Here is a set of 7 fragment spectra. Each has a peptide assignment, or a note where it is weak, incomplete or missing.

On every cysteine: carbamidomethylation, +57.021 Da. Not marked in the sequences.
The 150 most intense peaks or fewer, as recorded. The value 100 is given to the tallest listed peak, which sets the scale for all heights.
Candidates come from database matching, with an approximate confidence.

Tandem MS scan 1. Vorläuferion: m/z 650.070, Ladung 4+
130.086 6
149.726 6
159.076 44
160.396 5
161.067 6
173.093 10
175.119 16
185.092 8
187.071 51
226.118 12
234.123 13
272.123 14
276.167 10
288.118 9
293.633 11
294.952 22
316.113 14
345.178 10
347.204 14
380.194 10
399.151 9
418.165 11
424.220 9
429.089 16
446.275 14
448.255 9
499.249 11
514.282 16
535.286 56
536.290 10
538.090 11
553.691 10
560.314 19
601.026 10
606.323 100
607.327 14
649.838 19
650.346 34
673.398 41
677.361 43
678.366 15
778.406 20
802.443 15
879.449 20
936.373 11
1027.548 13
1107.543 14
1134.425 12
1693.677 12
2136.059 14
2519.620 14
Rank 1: DAETTAAATTATTAAPTTATTAASTTAR
Conf.: probable, 90%
Interpreted peaks: 159.08 = a2; 173.09 = internal TA; 175.12 = y1; 187.07 = b2; 288.12 = a3; 316.11 = b3; 345.18 = internal TTAA; 347.20 = y3; 399.15 = b4-H2O; 448.26 = y4; 535.29 = y5; 536.29 = y5 M+1; 606.32 = y6; 607.33 = y6 M+1; 677.36 = y7; 678.37 = y7 M+1; 778.41 = y8; 879.45 = y9

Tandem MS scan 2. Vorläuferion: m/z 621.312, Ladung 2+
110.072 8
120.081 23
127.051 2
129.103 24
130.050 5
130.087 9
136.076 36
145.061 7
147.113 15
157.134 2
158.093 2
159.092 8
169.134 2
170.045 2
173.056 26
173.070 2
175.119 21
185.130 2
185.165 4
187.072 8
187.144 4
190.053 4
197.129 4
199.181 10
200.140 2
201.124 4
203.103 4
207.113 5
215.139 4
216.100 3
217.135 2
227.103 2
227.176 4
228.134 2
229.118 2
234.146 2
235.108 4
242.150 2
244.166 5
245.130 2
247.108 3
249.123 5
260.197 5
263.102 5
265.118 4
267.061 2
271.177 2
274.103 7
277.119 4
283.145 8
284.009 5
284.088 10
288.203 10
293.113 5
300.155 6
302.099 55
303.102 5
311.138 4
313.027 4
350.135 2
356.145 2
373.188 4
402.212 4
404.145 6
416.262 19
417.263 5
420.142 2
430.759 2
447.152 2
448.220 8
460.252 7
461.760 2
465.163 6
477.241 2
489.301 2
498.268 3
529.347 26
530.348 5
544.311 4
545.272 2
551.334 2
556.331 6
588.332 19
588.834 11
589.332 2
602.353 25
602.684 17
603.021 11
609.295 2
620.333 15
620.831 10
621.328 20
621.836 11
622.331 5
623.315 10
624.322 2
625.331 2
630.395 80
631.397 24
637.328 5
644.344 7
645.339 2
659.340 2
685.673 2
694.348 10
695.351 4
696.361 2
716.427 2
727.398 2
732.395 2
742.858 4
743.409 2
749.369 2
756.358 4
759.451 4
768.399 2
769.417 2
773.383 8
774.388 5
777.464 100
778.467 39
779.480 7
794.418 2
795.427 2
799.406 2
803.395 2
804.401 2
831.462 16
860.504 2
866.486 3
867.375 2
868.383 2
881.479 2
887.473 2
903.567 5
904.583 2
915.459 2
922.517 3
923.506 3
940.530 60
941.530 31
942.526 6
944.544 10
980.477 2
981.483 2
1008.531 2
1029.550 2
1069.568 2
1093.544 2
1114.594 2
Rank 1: DGEYFTLQIR
Conf.: confident, 99%
Interpreted peaks: 120.08 = imm. F; 136.08 = imm. Y; 145.06 = a2; 158.09 = y1-NH3; 173.06 = b2; 175.12 = y1; 187.07 = internal GE; 187.14 = internal TL-CO; 197.13 = internal TL-H2O; 215.14 = internal TL; 242.15 = internal LQ; 249.12 = internal FT; 265.12 = internal EY-CO; 271.18 = y2-NH3; 274.10 = a3; 283.15 = internal YF-CO; 284.09 = b3-H2O; 288.20 = y2; 293.11 = internal EY; 302.10 = b3; 303.10 = b3 M+1; 311.14 = internal YF; 350.14 = internal GEY; 416.26 = y3; 417.26 = y3 M+1; 447.15 = b4-H2O; 461.76 = y7-H2O^2; 465.16 = b4; 529.35 = y4; 530.35 = y4 M+1; 630.40 = y5; 631.40 = y5 M+1; 759.45 = y6-H2O; 777.46 = y6; 778.47 = y6 M+1; 922.52 = y7-H2O; 923.51 = y7-NH3; 940.53 = y7; 941.53 = y7 M+1; 942.53 = y7 M+2; 1069.57 = y8

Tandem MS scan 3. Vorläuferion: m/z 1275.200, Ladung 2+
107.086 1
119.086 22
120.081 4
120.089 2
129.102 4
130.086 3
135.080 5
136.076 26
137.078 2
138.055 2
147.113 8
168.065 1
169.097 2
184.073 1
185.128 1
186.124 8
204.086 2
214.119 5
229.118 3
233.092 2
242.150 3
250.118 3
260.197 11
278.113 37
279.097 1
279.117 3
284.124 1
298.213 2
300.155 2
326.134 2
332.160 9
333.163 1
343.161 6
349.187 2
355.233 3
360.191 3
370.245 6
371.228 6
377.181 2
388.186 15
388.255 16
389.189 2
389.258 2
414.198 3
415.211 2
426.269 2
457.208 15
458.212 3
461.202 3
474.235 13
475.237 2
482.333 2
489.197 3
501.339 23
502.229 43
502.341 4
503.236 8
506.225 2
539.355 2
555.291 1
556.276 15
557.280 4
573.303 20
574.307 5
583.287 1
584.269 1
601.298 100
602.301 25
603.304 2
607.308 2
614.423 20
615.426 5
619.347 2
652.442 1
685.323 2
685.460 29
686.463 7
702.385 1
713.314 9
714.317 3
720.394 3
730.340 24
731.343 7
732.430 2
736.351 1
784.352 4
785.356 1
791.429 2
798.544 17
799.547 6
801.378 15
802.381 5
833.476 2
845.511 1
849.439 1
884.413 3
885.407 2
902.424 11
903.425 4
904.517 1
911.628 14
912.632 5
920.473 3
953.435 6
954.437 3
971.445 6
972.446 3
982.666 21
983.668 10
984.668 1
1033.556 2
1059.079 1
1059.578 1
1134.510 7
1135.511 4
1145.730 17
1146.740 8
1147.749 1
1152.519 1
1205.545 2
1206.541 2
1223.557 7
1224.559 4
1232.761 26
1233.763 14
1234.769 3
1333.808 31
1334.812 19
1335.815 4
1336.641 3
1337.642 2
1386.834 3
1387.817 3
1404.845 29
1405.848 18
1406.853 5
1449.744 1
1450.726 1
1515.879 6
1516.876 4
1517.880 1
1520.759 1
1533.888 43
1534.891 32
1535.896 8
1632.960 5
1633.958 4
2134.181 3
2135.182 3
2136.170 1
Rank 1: DPGKQ[Deamidated]LYNVEATSYALLALLQLK
Conf.: possible, 50%
Alternative assignments: DPGKQLYNVEATSYALLALLQLK as its M+1 isotope [unlikely, 30%]; DPGKQLYN[Deamidated]VEATSYALLALLQLK [unlikely, 20%]
Interpreted peaks (top candidate): 129.10 = y1-H2O; 130.09 = y1-NH3; 136.08 = imm. Y; 137.08 = imm. Y M+1; 147.11 = y1; 185.13 = internal AL; 186.12 = internal GK; 214.12 = internal NV; 229.12 = internal VE; 242.15 = internal LQ; 250.12 = internal YN-CO; 260.20 = y2; 278.11 = internal YN; 279.12 = internal YN M+1; 298.21 = internal ALL; 300.16 = internal VEA; 343.16 = internal NVE; 355.23 = internal LLQ; 370.25 = y3-H2O; 371.23 = y3-NH3; 377.18 = internal YNV; 388.26 = y3; 389.26 = y3 M+1; 414.20 = internal NVEA; 426.27 = internal ALLQ; 501.34 = y4; 502.34 = y4 M+1; 506.23 = internal YNVE; 614.42 = y5; 615.43 = y5 M+1; 685.46 = y6; 686.46 = y6 M+1; 798.54 = y7; 799.55 = y7 M+1; 911.63 = y8; 912.63 = y8 M+1; 982.67 = y9; 983.67 = y9 M+1; 984.67 = y9 M+2; 1145.73 = y10; 1146.74 = y10 M+1; 1147.75 = y10 M+2; 1232.76 = y11; 1233.76 = y11 M+1; 1234.77 = y11 M+2; 1333.81 = y12; 1334.81 = y12 M+1; 1335.82 = y12 M+2; 1386.83 = y13-H2O; 1387.82 = y13-NH3; 1404.85 = y13; 1405.85 = y13 M+1; 1406.85 = y13 M+2; 1515.88 = y14-H2O; 1516.88 = y14-H2O M+1; 1517.88 = y14-H2O M+2; 1533.89 = y14; 1534.89 = y14 M+1; 1535.90 = y14 M+2; 1632.96 = y15; 1633.96 = y15 M+1; 2134.18 = y19-H2O; 2135.18 = y19-H2O M+1; 2136.17 = y19-H2O M+2

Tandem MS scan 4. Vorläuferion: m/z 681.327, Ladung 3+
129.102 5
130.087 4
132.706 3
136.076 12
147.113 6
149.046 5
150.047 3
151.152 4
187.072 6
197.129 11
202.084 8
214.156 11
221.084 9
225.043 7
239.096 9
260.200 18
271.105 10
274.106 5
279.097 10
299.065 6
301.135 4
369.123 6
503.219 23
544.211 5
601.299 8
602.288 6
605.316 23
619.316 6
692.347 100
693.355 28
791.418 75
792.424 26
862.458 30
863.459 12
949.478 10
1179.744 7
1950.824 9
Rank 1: QIYDVSGESNSAVSTEDLK
Conf.: probable, 90%
Interpreted peaks: 129.10 = y1-H2O; 130.09 = y1-NH3; 136.08 = imm. Y; 147.11 = y1; 187.07 = internal GE; 202.08 = internal SN; 214.16 = a2; 260.20 = y2; 274.11 = internal SGE; 279.10 = internal YD; 503.22 = b4-NH3; 601.30 = b5-H2O; 602.29 = b5-NH3; 605.32 = y5; 619.32 = b5; 692.35 = y6; 693.36 = y6 M+1; 791.42 = y7; 792.42 = y7 M+1; 862.46 = y8; 863.46 = y8 M+1; 949.48 = y9

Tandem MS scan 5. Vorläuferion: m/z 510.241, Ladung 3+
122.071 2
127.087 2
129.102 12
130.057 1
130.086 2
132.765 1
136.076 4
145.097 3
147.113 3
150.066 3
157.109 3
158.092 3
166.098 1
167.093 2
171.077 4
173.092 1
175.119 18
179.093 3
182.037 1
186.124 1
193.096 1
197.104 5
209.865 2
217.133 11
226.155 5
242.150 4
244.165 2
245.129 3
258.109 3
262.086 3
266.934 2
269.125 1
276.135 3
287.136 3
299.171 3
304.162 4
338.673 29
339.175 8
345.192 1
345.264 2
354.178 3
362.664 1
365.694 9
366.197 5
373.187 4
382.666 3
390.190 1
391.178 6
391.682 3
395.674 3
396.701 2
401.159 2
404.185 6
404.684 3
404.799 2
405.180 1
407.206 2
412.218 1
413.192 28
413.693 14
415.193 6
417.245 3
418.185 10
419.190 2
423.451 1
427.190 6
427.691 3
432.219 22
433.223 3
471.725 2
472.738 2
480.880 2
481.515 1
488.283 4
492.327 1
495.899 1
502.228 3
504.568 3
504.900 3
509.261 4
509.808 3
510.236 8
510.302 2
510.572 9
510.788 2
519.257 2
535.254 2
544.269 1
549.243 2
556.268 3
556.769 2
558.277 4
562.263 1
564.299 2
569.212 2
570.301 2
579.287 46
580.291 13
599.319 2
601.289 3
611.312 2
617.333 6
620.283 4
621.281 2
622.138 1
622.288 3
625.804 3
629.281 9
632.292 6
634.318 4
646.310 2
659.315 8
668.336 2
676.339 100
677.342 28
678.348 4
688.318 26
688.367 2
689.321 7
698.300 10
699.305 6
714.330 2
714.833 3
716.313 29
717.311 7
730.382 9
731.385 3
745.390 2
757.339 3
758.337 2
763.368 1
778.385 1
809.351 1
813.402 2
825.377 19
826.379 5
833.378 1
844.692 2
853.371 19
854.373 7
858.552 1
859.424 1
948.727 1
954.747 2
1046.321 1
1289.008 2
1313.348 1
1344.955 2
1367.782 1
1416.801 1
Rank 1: TCRPNSHPFQER
Conf.: confident, 99%
Interpreted peaks: 157.11 = y1-H2O; 158.09 = y1-NH3; 175.12 = y1; 217.13 = internal PF-CO; 245.13 = internal PF; 258.11 = internal QE; 262.09 = b2; 276.14 = internal FQ; 287.14 = y2-NH3; 304.16 = y2; 338.67 = y5^2; 339.18 = y5^2 M+1; 373.19 = internal PFQ; 390.19 = a3; 401.16 = b3-NH3; 407.21 = y6^2; 415.19 = y3-NH3; 418.19 = b3; 419.19 = b3 M+1; 427.19 = b7^2; 427.69 = b7^2 M+1; 432.22 = y3; 433.22 = y3 M+1; 502.23 = internal PFQE; 504.57 = precursor-NH3^3; 504.90 = precursor-NH3^3 M+1; 510.24 = precursor^3; 510.57 = precursor^3 M+1; 556.27 = y9^2; 556.77 = y9^2 M+1; 562.26 = y4-NH3; 579.29 = y4; 580.29 = y4 M+1; 601.29 = a5; 625.80 = y10-NH3^2; 629.28 = b5; 634.32 = y10^2; 659.32 = y5-NH3; 676.34 = y5; 677.34 = y5 M+1; 678.35 = y5 M+2; 688.32 = a6; 689.32 = a6 M+1; 698.30 = b6-H2O; 699.31 = b6-H2O M+1; 714.33 = y11^2; 714.83 = y11^2 M+1; 716.31 = b6; 717.31 = b6 M+1; 813.40 = y6; 825.38 = a7; 826.38 = a7 M+1; 853.37 = b7; 854.37 = b7 M+1

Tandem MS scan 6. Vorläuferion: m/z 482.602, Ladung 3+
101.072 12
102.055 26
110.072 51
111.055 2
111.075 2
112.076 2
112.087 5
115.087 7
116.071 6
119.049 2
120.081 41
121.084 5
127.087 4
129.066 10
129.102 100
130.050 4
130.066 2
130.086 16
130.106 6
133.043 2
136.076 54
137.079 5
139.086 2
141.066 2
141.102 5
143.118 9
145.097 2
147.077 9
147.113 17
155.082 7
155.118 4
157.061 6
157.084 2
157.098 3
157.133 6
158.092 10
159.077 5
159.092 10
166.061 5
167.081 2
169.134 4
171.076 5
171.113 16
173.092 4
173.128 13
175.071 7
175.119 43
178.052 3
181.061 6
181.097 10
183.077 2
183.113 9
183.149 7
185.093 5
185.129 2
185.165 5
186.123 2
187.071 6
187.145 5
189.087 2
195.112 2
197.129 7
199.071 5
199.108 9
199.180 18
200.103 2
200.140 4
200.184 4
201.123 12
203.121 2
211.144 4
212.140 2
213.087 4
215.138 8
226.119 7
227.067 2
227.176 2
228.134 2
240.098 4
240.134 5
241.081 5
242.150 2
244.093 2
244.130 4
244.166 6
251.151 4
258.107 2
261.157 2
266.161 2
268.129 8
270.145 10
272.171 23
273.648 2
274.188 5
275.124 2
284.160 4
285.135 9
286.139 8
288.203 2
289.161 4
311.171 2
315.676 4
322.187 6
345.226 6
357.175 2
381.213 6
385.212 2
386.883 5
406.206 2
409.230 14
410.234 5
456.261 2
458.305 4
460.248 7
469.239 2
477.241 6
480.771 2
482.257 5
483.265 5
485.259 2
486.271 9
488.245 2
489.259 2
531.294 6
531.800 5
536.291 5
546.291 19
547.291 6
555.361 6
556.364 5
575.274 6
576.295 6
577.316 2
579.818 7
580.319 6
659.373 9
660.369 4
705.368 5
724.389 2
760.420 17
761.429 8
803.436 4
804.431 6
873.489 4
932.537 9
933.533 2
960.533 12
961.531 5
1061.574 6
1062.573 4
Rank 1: SSLPTSLTIHHPR
Conf.: confident, 99%
Interpreted peaks: 110.07 = imm. H; 111.08 = imm. H M+1; 112.09 = imm. R-NH3; 147.08 = a2; 157.06 = b2-H2O; 158.09 = y1-NH3; 175.07 = b2; 175.12 = y1; 268.13 = internal PTS-H2O; 270.15 = b3-H2O; 272.17 = y2; 273.65 = y4^2; 286.14 = internal PTS; 385.21 = b4; 386.88 = y10^3; 409.23 = y3; 410.23 = y3 M+1; 480.77 = y8^2; 485.26 = internal IHHP; 489.26 = internal TIHH; 531.29 = y9^2; 531.80 = y9^2 M+1; 546.29 = y4; 547.29 = y4 M+1; 579.82 = y10^2; 580.32 = y10^2 M+1; 659.37 = y5; 760.42 = y6; 761.43 = y6 M+1; 960.53 = y8; 961.53 = y8 M+1; 1061.57 = y9; 1062.57 = y9 M+1

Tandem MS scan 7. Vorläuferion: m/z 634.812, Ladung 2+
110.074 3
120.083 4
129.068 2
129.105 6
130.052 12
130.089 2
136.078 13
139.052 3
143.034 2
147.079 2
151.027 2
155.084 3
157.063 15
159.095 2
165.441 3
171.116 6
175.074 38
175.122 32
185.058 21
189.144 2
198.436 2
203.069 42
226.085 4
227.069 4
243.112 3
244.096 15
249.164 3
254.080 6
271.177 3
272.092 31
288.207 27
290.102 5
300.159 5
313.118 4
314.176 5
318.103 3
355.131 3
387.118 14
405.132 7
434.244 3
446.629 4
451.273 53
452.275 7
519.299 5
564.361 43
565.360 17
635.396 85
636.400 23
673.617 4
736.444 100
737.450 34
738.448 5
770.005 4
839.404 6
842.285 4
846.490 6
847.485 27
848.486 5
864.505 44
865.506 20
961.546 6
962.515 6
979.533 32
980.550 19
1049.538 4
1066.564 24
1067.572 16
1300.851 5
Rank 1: DSSDQTALYIR
Conf.: confident, 99%
Interpreted peaks: 136.08 = imm. Y; 175.07 = a2; 175.12 = y1; 185.06 = b2-H2O; 203.07 = b2; 244.10 = internal DQ; 271.18 = y2-NH3; 272.09 = b3-H2O; 288.21 = y2; 290.10 = b3; 387.12 = b4-H2O; 405.13 = b4; 434.24 = y3-NH3; 451.27 = y3; 452.28 = y3 M+1; 564.36 = y4; 565.36 = y4 M+1; 736.44 = y6; 737.45 = y6 M+1; 738.45 = y6 M+2; 846.49 = y7-H2O; 847.49 = y7-NH3; 848.49 = y7-NH3 M+1; 864.51 = y7; 865.51 = y7 M+1; 962.52 = y8-NH3; 979.53 = y8; 1049.54 = y9-NH3; 1066.56 = y9; 1067.57 = y9 M+1

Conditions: The sample was sourced from Homo sapiens. Dissociation method: HCD.